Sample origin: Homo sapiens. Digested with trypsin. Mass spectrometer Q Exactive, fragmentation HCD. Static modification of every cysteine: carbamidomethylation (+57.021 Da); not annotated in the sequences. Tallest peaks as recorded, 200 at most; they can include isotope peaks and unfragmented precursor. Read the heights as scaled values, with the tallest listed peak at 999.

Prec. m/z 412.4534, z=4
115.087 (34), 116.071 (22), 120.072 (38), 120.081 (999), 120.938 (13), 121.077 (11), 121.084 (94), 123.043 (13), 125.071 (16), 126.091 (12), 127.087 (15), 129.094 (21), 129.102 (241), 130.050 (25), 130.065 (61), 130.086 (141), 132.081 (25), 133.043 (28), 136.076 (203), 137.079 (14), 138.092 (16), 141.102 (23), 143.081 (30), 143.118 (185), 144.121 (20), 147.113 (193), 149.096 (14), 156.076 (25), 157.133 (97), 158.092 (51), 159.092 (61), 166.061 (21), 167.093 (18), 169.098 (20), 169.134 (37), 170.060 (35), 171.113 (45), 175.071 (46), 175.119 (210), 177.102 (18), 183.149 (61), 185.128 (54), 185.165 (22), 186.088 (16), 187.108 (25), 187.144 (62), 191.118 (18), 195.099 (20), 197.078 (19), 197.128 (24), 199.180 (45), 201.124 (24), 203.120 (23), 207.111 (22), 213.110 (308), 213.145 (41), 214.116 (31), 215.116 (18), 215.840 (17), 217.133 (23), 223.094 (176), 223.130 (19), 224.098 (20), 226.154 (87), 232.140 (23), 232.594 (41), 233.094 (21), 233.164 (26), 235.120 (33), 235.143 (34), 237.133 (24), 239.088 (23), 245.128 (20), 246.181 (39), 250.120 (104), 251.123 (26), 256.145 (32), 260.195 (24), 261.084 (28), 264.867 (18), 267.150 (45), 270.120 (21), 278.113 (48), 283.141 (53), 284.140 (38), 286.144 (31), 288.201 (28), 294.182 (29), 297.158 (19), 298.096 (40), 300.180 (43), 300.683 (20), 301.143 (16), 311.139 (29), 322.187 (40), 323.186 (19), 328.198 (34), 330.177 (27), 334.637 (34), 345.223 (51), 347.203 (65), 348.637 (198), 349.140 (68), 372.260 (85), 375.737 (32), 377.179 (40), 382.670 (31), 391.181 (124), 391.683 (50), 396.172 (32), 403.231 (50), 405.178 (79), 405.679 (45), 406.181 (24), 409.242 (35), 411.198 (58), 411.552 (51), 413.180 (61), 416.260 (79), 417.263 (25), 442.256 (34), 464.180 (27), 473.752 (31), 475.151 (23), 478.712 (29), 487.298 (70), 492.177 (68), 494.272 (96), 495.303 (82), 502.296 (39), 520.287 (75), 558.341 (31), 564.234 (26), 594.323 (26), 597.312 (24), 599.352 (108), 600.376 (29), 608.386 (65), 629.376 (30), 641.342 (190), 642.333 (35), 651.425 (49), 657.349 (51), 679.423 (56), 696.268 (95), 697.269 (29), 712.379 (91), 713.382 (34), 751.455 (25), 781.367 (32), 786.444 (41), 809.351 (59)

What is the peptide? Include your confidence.
  CHGHFGLFPANYVK [very strong]

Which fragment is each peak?
120.081 → imm(F)
121.084 → imm(F) M+1
129.102 → y1-H2O
130.086 → y1-NH3
133.043 → a1
136.076 → imm(Y)
137.079 → imm(Y) M+1
147.113 → y1
246.181 → y2
283.141 → int(PAN)
298.096 → b2
348.637 → b6(2+)
349.140 → b6(2+) M+1
377.179 → int(NYV)
396.172 → b7-H2O(2+)
405.178 → b7(2+)
405.679 → b7(2+) M+1
406.181 → b7(2+) M+2
409.242 → y3
464.180 → a4
478.712 → b8(2+)
492.177 → b4
594.323 → y5
696.268 → b6
697.269 → b6 M+1
809.351 → b7

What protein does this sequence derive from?
Hematopoietic lineage cell-specific protein (HCLS1, P14317), residues 470 to 483.

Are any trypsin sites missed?
None were missed.

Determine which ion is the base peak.
The identity of the m/z 120.081 peak is imm(F): the immonium ion of phenylalanine.